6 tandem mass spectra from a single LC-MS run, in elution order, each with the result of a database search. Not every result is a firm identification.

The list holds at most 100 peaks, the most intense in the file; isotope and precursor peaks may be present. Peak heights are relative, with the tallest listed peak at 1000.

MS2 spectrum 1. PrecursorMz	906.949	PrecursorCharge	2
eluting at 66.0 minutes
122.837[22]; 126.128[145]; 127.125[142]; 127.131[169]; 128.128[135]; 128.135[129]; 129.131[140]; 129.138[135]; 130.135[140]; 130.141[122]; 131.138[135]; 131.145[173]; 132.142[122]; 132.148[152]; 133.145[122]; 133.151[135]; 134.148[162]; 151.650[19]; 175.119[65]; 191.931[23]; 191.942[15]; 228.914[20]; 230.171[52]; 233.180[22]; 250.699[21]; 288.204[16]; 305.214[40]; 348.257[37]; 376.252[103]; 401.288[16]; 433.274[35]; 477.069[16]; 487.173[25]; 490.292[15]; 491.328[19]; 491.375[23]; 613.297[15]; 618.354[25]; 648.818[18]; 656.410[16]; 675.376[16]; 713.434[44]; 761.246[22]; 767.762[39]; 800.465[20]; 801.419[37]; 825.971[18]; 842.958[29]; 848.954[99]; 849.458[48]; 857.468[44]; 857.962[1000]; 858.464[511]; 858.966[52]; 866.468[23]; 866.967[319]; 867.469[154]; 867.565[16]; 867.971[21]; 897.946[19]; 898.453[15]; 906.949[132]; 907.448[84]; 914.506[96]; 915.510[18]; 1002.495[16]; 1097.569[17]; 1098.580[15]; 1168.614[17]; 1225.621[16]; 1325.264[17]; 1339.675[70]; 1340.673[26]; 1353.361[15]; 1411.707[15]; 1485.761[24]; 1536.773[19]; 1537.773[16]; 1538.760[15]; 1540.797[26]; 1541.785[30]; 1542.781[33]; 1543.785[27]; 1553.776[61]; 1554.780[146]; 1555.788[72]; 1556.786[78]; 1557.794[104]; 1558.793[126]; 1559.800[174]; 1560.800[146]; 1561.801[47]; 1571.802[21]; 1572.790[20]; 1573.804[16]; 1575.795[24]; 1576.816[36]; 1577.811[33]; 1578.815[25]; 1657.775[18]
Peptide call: (+304.21)-AGGGAGGS(+79.97)GGSGPSAILR
Certainty: 98%
Calculated mass: 1811.8852 Da; Cleavages seen: 12 of 17; Protein: Voltage-dependent calcium channel gamma-8 subunit (Cacng8, Q8VHW2); Protein positions: 244-261
Marked peaks: 857.962 = prec-H3PO4++ | 858.464 = prec-H3PO4++ isotope | 131.145 = tag reporter | 127.131 = tag reporter | 134.148 = tag reporter | 132.148 = tag reporter | 126.128 = tag reporter | 127.125 = tag reporter | 130.135 = tag reporter | 129.131 = tag reporter | 131.138 = tag reporter | 129.138 = tag reporter | 128.128 = tag reporter | 133.151 = tag reporter | 906.949 = prec++ | 128.135 = tag reporter | 132.142 = tag reporter | 130.141 = tag reporter | 133.145 = tag reporter | 376.252 = b1 | 914.506 = y10 | 907.448 = prec++ isotope | 1339.675 = y17-H3PO4 | 175.119 = y1 | 858.966 = prec-H3PO4++ 2nd isotope | 713.434 = y7 | 305.214 = tag ion | 801.419 = b8-H3PO4 | 348.257 = a1 | 433.274 = b2 | 1540.797 = b17-H3PO4 | 1340.673 = y17-H3PO4 isotope | 618.354 = b5 | 800.465 = y8 | 897.946 = prec-H2O++ | 915.510 = y10 isotope | 1168.614 = y14-H3PO4 | 1097.569 = y13-H3PO4 | 1225.621 = y15-H3PO4 | 656.410 = y6 | 1002.495 = b11-H3PO4 | 675.376 = b6 | 401.288 = y3 | 288.204 = y2 | 1098.580 = y13-H3PO4 isotope | 490.292 = b3 | 898.453 = prec-H2O++ isotope

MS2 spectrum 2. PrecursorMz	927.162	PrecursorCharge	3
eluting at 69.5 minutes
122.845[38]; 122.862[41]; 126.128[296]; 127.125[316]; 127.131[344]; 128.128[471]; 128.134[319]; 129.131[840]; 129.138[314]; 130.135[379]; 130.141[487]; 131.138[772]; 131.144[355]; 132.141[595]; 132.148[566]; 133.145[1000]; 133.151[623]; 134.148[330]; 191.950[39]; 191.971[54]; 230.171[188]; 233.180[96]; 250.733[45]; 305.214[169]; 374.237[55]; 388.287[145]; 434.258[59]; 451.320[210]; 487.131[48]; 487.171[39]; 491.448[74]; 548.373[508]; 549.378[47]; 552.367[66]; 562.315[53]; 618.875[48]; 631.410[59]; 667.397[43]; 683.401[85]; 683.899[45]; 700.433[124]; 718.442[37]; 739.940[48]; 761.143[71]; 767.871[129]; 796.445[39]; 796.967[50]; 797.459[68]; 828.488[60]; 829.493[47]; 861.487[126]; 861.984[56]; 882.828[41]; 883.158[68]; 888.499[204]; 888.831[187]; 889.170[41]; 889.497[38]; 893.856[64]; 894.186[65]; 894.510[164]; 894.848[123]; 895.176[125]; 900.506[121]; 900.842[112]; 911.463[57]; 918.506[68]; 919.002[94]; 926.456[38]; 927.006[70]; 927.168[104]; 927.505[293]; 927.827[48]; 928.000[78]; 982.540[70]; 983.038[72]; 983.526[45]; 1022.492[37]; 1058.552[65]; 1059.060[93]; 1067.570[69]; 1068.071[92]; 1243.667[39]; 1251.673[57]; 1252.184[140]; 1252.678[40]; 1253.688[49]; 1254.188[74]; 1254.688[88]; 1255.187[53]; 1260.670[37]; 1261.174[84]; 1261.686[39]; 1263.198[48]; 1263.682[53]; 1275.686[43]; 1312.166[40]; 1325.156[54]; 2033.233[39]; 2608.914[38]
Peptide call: (+304.21)-EQLK(+304.21)EELNENQS(+79.97)TPK(+304.21)
Certainty: 50%
Close rivals: (+304.21)-EQLK(+304.21)EELNENQST(+79.97)PK(+304.21) (confidence 50%)
Protein: Serine/threonine-protein kinase TAO1 (Taok1, Q5F2E8); Protein positions: 564-578
Marked peaks under the best match: 133.145 = tag reporter | 129.131 = tag reporter | 131.138 = tag reporter | 133.151 = tag reporter | 132.141 = tag reporter | 132.148 = tag reporter | 548.373 = y2 | 130.141 = tag reporter | 128.128 = tag reporter | 130.135 = tag reporter | 131.144 = tag reporter | 127.131 = tag reporter | 134.148 = tag reporter | 128.134 = tag reporter | 127.125 = tag reporter | 129.138 = tag reporter | 126.128 = tag reporter | 927.505 = prec+++ isotope | 451.320 = y1 | 305.214 = tag ion | 894.510 = prec-H3PO4+++ | 861.487 = b9++ | 895.176 = prec-H3PO4+++ 2nd isotope | 894.848 = prec-H3PO4+++ isotope | 927.168 = prec+++ | 919.002 = b10++ isotope | 1068.071 = b13-H3PO4++ isotope | 683.401 = b6++ | 983.038 = b11++ isotope | 982.540 = b11++ | 1067.570 = b13-H3PO4++ | 918.506 = b10++ | 434.258 = b1 | 631.410 = y3-H2O | 861.984 = b9++ isotope | 562.315 = b2 | 796.967 = b8++ | 618.875 = b5++ | 739.940 = b7++ | 549.378 = y2 isotope | 683.899 = b6++ isotope | 718.442 = y4-H3PO4

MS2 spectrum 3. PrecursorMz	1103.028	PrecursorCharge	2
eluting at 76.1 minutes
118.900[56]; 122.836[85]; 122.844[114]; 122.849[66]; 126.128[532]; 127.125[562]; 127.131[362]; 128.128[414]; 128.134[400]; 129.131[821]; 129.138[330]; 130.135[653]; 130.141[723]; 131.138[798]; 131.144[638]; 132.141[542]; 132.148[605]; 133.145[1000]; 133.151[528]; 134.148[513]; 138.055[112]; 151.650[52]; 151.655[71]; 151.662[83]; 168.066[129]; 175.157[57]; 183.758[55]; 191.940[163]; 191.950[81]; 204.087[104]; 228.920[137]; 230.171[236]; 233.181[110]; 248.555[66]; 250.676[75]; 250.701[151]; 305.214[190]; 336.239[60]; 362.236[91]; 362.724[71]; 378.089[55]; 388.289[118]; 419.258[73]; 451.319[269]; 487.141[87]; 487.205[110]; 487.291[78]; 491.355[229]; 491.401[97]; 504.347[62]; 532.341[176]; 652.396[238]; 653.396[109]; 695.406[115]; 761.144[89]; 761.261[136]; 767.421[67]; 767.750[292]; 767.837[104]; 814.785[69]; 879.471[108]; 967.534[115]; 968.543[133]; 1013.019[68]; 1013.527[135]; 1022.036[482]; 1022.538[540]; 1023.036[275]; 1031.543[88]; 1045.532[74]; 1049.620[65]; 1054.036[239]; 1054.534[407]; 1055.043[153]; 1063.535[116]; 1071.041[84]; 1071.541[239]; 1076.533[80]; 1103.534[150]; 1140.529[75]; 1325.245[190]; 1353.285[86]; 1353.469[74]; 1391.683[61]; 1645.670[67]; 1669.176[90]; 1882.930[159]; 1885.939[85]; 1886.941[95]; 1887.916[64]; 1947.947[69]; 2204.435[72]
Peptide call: (+304.21)-GGLYNS(+79.97)M(+15.99)DSLDSNK(+304.21)
Certainty: 99%
Calculated mass: 2204.0318 Da; Cleavages seen: 8 of 13; Protein: Disks large-associated protein 2 (Dlgap2, Q8BJ42); Protein positions: 662-675
Marked peaks: 133.145 = tag reporter | 129.131 = tag reporter | 131.138 = tag reporter | 130.141 = tag reporter | 130.135 = tag reporter | 131.144 = tag reporter | 132.148 = tag reporter | 127.125 = tag reporter | 132.141 = tag reporter | 126.128 = tag reporter | 133.151 = tag reporter | 134.148 = tag reporter | 128.128 = tag reporter | 1054.534 = prec-H3PO4++ isotope | 128.134 = tag reporter | 127.131 = tag reporter | 129.138 = tag reporter | 451.319 = y1 | 1054.036 = prec-H3PO4++ | 652.396 = y3 | 305.214 = tag ion | 532.341 = b3 | 1055.043 = prec-H3PO4++ 2nd isotope | 968.543 = y6 isotope | 695.406 = b4 | 967.534 = y6 | 653.396 = y3 isotope | 362.236 = b1 | 1140.529 = b8-H3PO4 | 419.258 = b2 | 767.421 = y4 | 504.347 = a3

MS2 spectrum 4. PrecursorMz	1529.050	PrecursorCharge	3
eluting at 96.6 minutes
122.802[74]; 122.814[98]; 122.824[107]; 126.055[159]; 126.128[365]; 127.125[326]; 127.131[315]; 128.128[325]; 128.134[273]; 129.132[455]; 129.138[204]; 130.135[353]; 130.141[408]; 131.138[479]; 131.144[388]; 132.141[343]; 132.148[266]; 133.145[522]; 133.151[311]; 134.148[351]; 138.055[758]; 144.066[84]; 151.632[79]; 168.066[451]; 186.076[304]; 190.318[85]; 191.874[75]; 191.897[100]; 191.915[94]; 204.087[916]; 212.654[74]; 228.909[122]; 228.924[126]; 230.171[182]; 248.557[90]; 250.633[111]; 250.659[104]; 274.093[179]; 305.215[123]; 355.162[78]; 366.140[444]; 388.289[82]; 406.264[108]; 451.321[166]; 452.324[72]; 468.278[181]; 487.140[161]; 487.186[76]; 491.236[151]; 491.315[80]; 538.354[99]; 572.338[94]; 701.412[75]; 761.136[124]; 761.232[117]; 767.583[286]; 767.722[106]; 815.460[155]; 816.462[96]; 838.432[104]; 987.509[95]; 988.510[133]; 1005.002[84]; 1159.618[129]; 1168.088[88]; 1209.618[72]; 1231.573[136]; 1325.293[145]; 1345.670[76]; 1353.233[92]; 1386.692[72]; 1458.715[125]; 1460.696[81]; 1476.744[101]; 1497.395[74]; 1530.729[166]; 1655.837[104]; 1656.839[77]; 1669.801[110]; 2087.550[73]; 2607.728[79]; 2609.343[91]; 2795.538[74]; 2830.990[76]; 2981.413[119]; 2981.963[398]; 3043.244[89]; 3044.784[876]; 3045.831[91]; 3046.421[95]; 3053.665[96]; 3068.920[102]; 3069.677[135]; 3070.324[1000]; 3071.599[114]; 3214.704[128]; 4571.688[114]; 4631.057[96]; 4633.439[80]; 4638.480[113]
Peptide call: (+304.21)-YVSS(+79.97)DGTEK(+304.21)EEVTM(+15.99)QGMPQEPVNIEDGDNYSK(+304.21)
Certainty: 30%
Close rivals: (+304.21)-YVS(+79.97)SDGTEK(+304.21)EEVTMQGM(+15.99)PQEPVNIEDGDNYSK(+304.21) (confidence 25%); (+304.21)-YVS(+79.97)SDGTEK(+304.21)EEVTM(+15.99)QGMPQEPVNIEDGDNYSK(+304.21) (confidence 25%); (+304.21)-YVSSDGT(+79.97)EK(+304.21)EEVTM(+15.99)QGMPQEPVNIEDGDNYSK(+304.21) (confidence 5%)
Protein: Ankyrin-2 (Ank2, Q8C8R3); Protein positions: 3848-3879
Marked peaks under the best match: 133.145 = tag reporter | 131.138 = tag reporter | 129.132 = tag reporter | 130.141 = tag reporter | 131.144 = tag reporter | 126.128 = tag reporter | 130.135 = tag reporter | 134.148 = tag reporter | 132.141 = tag reporter | 127.125 = tag reporter | 128.128 = tag reporter | 127.131 = tag reporter | 133.151 = tag reporter | 128.134 = tag reporter | 132.148 = tag reporter | 129.138 = tag reporter | 468.278 = b1 | 451.321 = y1 | 815.460 = y4 | 1231.573 = y8 | 1458.715 = y10 | 305.215 = tag ion | 1655.837 = b9 | 838.432 = b5-H3PO4 | 538.354 = y2 | 816.462 = y4 isotope | 987.509 = y6 | 1005.002 = y15++ | 1656.839 = b9 isotope | 701.412 = y3 | 452.324 = y1 isotope

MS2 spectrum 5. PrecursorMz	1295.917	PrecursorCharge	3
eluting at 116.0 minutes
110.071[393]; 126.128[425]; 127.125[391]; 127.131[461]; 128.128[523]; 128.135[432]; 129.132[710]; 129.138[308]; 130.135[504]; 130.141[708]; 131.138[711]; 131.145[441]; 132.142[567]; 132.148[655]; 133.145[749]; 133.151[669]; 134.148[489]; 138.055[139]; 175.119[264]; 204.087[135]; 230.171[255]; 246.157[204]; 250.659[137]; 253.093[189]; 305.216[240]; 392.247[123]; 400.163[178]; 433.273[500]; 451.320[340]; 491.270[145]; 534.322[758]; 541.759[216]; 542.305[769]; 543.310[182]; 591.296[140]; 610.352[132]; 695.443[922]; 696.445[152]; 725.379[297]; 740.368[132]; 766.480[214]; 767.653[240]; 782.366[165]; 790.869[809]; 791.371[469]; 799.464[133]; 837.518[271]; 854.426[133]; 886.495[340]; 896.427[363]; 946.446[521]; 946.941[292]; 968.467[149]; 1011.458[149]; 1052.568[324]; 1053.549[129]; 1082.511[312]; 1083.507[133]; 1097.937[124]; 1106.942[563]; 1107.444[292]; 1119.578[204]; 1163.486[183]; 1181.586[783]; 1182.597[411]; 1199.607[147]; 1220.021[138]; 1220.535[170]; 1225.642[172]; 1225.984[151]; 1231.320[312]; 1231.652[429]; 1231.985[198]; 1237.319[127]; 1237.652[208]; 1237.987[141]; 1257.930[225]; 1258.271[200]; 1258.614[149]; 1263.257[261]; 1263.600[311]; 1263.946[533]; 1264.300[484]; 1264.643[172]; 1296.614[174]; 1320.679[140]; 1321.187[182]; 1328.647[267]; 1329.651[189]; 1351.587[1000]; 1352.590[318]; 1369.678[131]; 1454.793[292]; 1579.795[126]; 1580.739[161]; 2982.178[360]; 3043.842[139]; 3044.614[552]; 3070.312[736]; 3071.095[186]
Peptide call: (+304.21)-SFADENNVFHDPVDGWQNETPSGSLES(+79.97)PAQAR
Certainty: 50%
Close rivals: (+304.21)-SFADENNVFHDPVDGWQNET(+79.97)PSGSLESPAQAR (confidence 45%)
Marked peaks under the best match: 790.869 = b11++ | 1181.586 = b8 | 542.305 = y5 | 133.145 = tag reporter | 131.138 = tag reporter | 129.132 = tag reporter | 130.141 = tag reporter | 133.151 = tag reporter | 132.148 = tag reporter | 132.142 = tag reporter | 128.128 = tag reporter | 946.446 = b14++ | 130.135 = tag reporter | 134.148 = tag reporter | 791.371 = b11++ isotope | 127.131 = tag reporter | 131.145 = tag reporter | 128.135 = tag reporter | 126.128 = tag reporter | 1182.597 = b8 isotope | 110.071 = immonium H | 127.125 = tag reporter | 1082.511 = b7 | 1263.600 = prec-H3PO4+++ isotope | 129.138 = tag reporter | 725.379 = b4 | 946.941 = b14++ isotope | 1328.647 = b9 | 175.119 = y1 | 1263.257 = prec-H3PO4+++ | 305.216 = tag ion | 246.157 = y2 | 1329.651 = b9 isotope | 543.310 = y5 isotope | 400.163 = internal FHD | 782.366 = b11-NH3++ | 1580.739 = b11 | 968.467 = b6 | 591.296 = y12-H3PO4++ | 1083.507 = b7 isotope | 854.426 = b5 | 610.352 = b3 | 740.368 = y7-H3PO4 | 392.247 = b1

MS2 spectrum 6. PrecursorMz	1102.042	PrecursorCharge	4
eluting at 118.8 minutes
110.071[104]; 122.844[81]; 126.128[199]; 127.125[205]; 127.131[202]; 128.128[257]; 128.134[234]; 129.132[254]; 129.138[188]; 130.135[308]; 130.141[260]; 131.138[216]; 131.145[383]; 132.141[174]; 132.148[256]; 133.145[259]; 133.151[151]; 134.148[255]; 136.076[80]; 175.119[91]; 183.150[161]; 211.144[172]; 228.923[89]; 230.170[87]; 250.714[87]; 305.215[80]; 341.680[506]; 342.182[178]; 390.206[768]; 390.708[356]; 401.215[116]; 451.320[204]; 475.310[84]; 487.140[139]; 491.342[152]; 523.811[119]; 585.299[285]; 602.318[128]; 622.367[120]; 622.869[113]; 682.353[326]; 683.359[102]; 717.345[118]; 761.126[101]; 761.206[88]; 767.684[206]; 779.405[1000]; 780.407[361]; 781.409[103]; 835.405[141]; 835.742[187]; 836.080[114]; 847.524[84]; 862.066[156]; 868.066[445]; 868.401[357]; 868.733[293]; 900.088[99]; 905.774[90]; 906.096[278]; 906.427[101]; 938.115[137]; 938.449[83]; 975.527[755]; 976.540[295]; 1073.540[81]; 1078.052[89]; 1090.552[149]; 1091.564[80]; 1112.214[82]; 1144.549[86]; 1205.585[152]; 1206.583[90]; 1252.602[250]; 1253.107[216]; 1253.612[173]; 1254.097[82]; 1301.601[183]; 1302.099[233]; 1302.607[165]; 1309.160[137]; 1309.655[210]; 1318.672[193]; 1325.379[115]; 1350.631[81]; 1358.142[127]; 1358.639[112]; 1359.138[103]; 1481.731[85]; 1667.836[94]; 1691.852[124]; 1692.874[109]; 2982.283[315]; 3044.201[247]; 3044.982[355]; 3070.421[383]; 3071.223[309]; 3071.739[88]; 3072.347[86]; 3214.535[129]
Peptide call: (+304.21)-RESK(+304.21)EQQEDS(+79.97)SATSFSDLPLYLDDPVPPPSPER
Certainty: 20%
Close rivals: (+304.21)-RESK(+304.21)EQQEDSS(+79.97)ATSFSDLPLYLDDPVPPPSPER (confidence 20%); (+304.21)-RESK(+304.21)EQQEDSSATSFS(+79.97)DLPLYLDDPVPPPSPER (confidence 15%); (+304.21)-RESK(+304.21)EQQEDSSATS(+79.97)FSDLPLYLDDPVPPPSPER (confidence 15%)
Marked peaks under the best match: 779.405 = y7 | 390.206 = y7++ | 975.527 = y9 | 341.680 = y6++ | 131.145 = tag reporter | 780.407 = y7 isotope | 390.708 = y7++ isotope | 682.353 = y6 | 130.135 = tag reporter | 585.299 = y5 | 130.141 = tag reporter | 133.145 = tag reporter | 128.128 = tag reporter | 132.148 = tag reporter | 134.148 = tag reporter | 129.132 = tag reporter | 128.134 = tag reporter | 131.138 = tag reporter | 127.125 = tag reporter | 127.131 = tag reporter | 126.128 = tag reporter | 1318.672 = y12 | 129.138 = tag reporter | 342.182 = y6++ isotope | 132.141 = tag reporter | 1205.585 = y11 | 133.151 = tag reporter | 1090.552 = y10 | 602.318 = internal PLYLD | 1691.852 = y15 | 717.345 = internal PLYLDD | 401.215 = y3 | 781.409 = y7 2nd isotope | 683.359 = y6 isotope | 175.119 = y1 | 1206.583 = y11 isotope | 1481.731 = y13 | 136.076 = immonium Y | 305.215 = tag ion | 1091.564 = y10 isotope

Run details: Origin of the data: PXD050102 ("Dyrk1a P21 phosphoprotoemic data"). Biological source: Mus musculus. Experimental condition: material: whole brain; time: postnatal day 21; extract: phosphopeptide immunoaffinity enrichment. Digestion of the proteins employed trypsin. Measured on Orbitrap Fusion (HCD).